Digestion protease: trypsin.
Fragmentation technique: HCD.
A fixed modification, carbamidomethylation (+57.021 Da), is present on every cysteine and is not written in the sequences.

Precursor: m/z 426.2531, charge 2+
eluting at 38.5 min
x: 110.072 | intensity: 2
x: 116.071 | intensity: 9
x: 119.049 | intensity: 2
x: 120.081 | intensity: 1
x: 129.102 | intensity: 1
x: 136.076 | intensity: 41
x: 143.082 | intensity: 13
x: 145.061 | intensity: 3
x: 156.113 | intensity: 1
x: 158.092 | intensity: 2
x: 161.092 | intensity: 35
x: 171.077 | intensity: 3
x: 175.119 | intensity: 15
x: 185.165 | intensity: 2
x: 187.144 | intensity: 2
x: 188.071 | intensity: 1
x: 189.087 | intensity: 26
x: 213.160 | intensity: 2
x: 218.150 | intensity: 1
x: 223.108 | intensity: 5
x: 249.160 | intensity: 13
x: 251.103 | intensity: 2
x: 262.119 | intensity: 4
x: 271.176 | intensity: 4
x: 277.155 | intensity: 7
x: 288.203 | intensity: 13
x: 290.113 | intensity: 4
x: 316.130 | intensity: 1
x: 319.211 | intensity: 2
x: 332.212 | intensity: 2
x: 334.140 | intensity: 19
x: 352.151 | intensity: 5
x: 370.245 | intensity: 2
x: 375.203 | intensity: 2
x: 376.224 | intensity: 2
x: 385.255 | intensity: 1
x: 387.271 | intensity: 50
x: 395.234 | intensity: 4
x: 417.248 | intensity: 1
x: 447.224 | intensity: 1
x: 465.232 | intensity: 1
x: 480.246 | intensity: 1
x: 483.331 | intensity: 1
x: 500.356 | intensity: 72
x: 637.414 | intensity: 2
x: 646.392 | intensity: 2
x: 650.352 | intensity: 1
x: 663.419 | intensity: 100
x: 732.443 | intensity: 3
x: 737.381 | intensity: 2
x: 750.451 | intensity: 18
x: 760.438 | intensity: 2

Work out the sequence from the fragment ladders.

Precursor neutral mass is 850.492 Da (m/z 426.2531, charge state 2+).

y series, reading in from the C-terminus, initial value water plus a proton (19.018):
y1 175.119: +156.101 = R
y2 288.203: +113.084 = L/I
y3 387.271: +99.068 = V
y4 500.356: +113.085 = L/I
y5 663.419: +163.063 = Y
y6 750.451: +87.032 = S
What remains between the final y ion and the whole peptide (MH+)? 101.05 = T

b ions, from the N-terminus, starting at a proton (1.007):
b2 189.087: +188.080 = a gap consistent with G + M, or S + T
b3 352.151: +163.064 = Y
b4 465.232: +113.081 = L/I
From the last b ion to the whole peptide (MH+ - H2O): 368.26 = an unread stretch

The peptide in the match is TSYLVLR, at 850.491 Da by calculation. These steps cannot tell L from I.

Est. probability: 99%
Marked peaks:
  175.119 y1 +R
  288.203 y2 +L
  387.271 y3 +V
  500.356 y4 +L
  663.419 y5 +Y
  332.212 y5^2
  750.451 y6 +S
  189.087 b2 +TS
  352.151 b3 +Y
  465.232 b4 +L
  158.092 y1-NH3
  271.176 y2-NH3
  370.245 y3-NH3
  483.331 y4-NH3
  646.392 y5-NH3
  732.443 y6-H2O
  171.077 b2-H2O
  334.140 b3-H2O
  447.224 b4-H2O
  161.092 a2
  417.248 p-H2O^2
  185.165 LV-CO internal
  213.160 LV internal
  223.108 SY-CO internal
  249.160 YL-CO internal
  251.103 SY internal
  277.155 YL internal
  376.224 YLV internal
  136.076 imm. Y